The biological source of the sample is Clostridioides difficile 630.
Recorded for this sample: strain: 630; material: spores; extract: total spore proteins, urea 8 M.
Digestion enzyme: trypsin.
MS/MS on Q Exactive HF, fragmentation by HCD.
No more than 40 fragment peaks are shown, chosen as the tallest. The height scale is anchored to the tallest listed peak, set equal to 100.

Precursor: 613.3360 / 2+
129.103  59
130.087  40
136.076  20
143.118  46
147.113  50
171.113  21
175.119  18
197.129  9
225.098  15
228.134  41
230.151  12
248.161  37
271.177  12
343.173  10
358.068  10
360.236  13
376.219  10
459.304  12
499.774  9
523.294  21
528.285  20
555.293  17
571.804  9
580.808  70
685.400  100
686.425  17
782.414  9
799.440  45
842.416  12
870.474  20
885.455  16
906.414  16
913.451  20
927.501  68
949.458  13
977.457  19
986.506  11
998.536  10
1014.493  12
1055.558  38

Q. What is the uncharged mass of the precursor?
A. By the relation M = (m/z − 1.00728) × 2, M is 1224.657 Da.

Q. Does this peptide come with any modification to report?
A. None to report.

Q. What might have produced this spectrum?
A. GLGAGANPEVGKR
Match confidence: 99%

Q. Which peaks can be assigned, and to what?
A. 685.400 (y6), 927.501 (y9), 143.118 (a2), 799.440 (y7), 228.134 (b3), 1055.558 (y11), 171.113 (b2), 528.285 (y11++), 870.474 (y8), 175.119 (y1), 360.236 (y3), 459.304 (y4), 998.536 (y10), 782.414 (y7-NH3), 499.774 (y10++)